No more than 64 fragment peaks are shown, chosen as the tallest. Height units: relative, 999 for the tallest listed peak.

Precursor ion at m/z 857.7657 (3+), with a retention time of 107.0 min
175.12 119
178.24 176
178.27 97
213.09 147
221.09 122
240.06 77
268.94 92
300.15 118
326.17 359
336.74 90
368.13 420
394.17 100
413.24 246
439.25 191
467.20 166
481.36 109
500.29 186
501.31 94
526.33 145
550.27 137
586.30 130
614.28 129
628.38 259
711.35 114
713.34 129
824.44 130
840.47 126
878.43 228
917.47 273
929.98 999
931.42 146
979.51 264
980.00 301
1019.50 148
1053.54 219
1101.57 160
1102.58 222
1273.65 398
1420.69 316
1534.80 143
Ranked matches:
1. GYM[Oxidation]VFVPDILFGDAISSDKPIDR, probability 99%
Formula: C117H179N27O36S
Theoretical neutral mass: 2570.2727 Da
Precursor error: +1.0 ppm
Intensity explained: 62%
Cleavages seen: 12 of 22
Order not fixed by the main ion series: G1-Y2, P7-L10, G12-D13, A14-I15, S16-D18, P20-D22
Matched peaks: [(175.12, "y1"), (213.09, "int PD"), (221.09, "b2"), (300.15, "int DAI"), (326.17, "int PDI"), (368.13, "b3"), (439.25, "int PDIL"), (467.20, "b4"), (500.29, "y4"), (550.27, "b5-64"), (628.38, "y5"), (713.34, "b6"), (917.47, "y8"), (929.98, "y17^2"), (979.51, "y18^2"), (1101.57, "y10"), (1102.58, "y20^2"), (1273.65, "y12"), (1420.69, "y13")]

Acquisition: Recorded for this sample: organism: Saccharomyces cerevisiae. The protein sample was treated with trypsin for digestion. Spectra were acquired by HCD fragmentation.